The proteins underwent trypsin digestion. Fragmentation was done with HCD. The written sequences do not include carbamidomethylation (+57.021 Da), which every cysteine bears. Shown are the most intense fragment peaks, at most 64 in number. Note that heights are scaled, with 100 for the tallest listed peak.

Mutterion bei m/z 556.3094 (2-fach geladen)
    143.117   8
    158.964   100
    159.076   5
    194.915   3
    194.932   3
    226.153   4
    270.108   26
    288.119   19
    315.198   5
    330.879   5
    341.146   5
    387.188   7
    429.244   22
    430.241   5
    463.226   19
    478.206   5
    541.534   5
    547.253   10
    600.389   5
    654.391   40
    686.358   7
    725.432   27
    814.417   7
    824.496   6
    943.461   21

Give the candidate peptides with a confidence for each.
ASEVAPKPNAK
Est. probability: 99%

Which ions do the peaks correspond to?
  654.391 y6
  725.432 y7
  270.108 b3-H2O
  429.244 y4
  288.119 b3
  387.188 b4
  824.496 y8
  159.076 b2
  226.153 internal PK

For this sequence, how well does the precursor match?
The mass error is +0.8 ppm, as the calculated m/z is 556.3089.

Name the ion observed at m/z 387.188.
Peak m/z 387.188 -> b4: the first 4 residues (ASEV), charge 1+.

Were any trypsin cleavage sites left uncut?
Zero.

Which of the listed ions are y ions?
y4, y6, y7 and y8.